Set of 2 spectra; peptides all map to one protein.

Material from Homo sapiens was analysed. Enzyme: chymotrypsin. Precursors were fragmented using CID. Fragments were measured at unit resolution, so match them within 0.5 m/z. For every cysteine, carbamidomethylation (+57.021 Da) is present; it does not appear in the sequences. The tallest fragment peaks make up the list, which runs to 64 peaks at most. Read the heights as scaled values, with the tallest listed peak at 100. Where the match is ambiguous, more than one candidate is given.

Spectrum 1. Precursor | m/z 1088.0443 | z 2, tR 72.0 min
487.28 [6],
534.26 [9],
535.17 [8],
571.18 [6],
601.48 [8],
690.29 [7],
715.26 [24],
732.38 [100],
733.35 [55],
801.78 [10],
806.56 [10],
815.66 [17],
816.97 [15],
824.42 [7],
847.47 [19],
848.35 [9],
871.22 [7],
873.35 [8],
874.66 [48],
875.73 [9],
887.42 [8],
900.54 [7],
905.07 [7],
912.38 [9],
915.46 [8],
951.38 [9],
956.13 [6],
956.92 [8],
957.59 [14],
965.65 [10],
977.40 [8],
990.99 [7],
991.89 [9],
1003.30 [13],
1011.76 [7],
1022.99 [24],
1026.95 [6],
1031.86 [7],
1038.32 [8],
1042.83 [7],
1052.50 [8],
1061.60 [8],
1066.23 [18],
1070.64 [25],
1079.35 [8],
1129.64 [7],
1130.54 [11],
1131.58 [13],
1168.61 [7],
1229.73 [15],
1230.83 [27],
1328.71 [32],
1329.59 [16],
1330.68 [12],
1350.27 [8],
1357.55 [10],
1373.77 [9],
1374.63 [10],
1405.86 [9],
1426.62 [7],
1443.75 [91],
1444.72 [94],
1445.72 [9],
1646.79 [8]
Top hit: AVAATDCIAKEVVDPTKCNL - confident, 99%
Fragment matches: 534.26 (y4) | 732.38 (y6) | 733.35 (y6 isotope) | 824.42 (y14 2+) | 847.47 (y7) | 848.35 (y7 isotope) | 873.35 (b9) | 965.65 (b18 2+) | 1003.30 (y18 2+) | 1052.50 (y19 2+) | 1079.35 (prec-H2O 2+) | 1130.54 (b11) | 1229.73 (b12) | 1328.71 (b13) | 1329.59 (b13 isotope) | 1373.77 (y12) | 1426.62 (b14-NH3) | 1443.75 (b14) | 1444.72 (b14 isotope) | 1646.79 (y14)

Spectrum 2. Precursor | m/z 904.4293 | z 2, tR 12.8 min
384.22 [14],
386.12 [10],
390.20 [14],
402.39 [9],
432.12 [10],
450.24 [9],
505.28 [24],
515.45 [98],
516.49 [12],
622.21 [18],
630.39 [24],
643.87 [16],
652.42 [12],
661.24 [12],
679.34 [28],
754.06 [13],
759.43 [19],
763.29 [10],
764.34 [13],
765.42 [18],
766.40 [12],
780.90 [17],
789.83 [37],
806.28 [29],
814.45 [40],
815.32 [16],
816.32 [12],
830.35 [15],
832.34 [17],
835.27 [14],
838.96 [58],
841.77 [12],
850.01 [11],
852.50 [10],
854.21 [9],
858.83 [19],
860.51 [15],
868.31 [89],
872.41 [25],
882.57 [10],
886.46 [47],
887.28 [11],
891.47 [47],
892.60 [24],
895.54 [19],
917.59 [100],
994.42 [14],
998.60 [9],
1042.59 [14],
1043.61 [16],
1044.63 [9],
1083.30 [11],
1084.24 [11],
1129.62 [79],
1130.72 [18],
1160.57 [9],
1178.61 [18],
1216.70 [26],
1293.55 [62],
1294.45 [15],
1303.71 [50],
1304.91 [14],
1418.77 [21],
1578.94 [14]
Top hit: TKCDSSPDSAEDVRKL - confident, 99%
Fragment matches: 390.20 (b3) | 505.28 (b4) | 515.45 (y4) | 516.49 (y4 isotope) | 630.39 (y5) | 652.42 (y12 2+) | 661.24 (b6-H2O) | 679.34 (b6) | 759.43 (y6 or b7-NH3) | 789.83 (y14 2+) | 838.96 (b15 2+) | 854.21 (y15 2+) | 891.47 (b8) | 892.60 (b8 isotope) | 895.54 (prec-H2O 2+) | 917.59 (y8) | 1129.62 (y10) | 1130.72 (y10 isotope) | 1160.57 (b11-H2O) | 1178.61 (b11) | 1216.70 (y11) | 1293.55 (b12) | 1294.45 (b12 isotope) | 1303.71 (y12) | 1304.91 (y12 isotope) | 1418.77 (y13)

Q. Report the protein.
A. Alpha-2-HS-glycoprotein (AHSG, P12763, Bos taurus).

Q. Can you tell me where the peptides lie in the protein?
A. TKCDSSPDSAEDVRKL (130-145), AVAATDCIAKEVVDPTKCNL (202-221).

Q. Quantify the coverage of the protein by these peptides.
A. 36 of 359 residues covered (10%).